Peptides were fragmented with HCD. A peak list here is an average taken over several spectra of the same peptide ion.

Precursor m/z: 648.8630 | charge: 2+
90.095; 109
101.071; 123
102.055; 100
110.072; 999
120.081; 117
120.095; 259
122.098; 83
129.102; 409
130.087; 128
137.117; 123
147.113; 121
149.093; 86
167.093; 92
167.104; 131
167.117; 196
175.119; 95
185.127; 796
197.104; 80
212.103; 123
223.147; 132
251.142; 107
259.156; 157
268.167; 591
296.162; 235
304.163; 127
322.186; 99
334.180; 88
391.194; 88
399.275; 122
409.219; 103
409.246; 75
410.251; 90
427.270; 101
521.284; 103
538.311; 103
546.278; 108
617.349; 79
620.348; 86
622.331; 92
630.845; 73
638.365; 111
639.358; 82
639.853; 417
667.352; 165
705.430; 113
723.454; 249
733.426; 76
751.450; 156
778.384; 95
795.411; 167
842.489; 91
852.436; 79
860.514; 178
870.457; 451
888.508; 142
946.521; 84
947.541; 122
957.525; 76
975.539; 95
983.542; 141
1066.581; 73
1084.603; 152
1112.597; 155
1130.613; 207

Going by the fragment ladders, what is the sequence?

The neutral mass calculated from the precursor m/z 648.8630 and charge 2+ is 1295.711 Da.

We read the y series from the C-terminus, starting from water plus a proton (19.018):
y1 185.127: +166.109 = R(+10.01)
y2 322.186: +137.059 = H
y3 409.219: +87.033 = S
y4 546.278: +137.059 = H
y 870.457: +324.179 = an open gap
y 983.542: +113.085 = L/I
y 1130.613: +147.071 = F
Taking the last y ion from MH+ leaves 166.11 = R(+10.01)

We read the b series from the N-terminus, starting from a proton (1.007):
b 427.270: +426.263 = an open gap
b 638.365: +211.095 = a gap that fits N + P (order open)
b 751.450: +113.085 = L/I
b 888.508: +137.058 = H
b 975.539: +87.031 = S
b 1112.597: +137.058 = H
From the final b ion to the whole peptide (MH+ minus water): 166.11 = R(+10.01)

The steps fix R[Label:13C(6)15N(4)]FL[gap 211.095]LHSHR[Label:13C(6)15N(4)], where a mass stands for residues that they leave open. I and L are not distinguished.

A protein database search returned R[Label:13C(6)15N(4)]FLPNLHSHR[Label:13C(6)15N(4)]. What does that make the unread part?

PN accounts for the 211.095 gap (calc. 211.096).
Peptide mass: 1295.711 Da (calculated).

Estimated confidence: high, 99%
Ion assignments: 110.072 [immonium H], 120.081 [immonium F], 167.117 [y1-H2O], 185.127 [y1], 212.103 [int. PN], 322.186 [y2], 399.275 [a3], 409.219 [y3], 427.270 [b3], 546.278 [y4], 638.365 [b5], 639.358 [b5 M+1], 639.853 [p-H2O++], 723.454 [a6], 751.450 [b6], 860.514 [a7], 870.457 [y7], 888.508 [b7], 947.541 [a8], 957.525 [b8-H2O], 975.539 [b8], 983.542 [y8], 1084.603 [a9], 1112.597 [b9], 1130.613 [y9]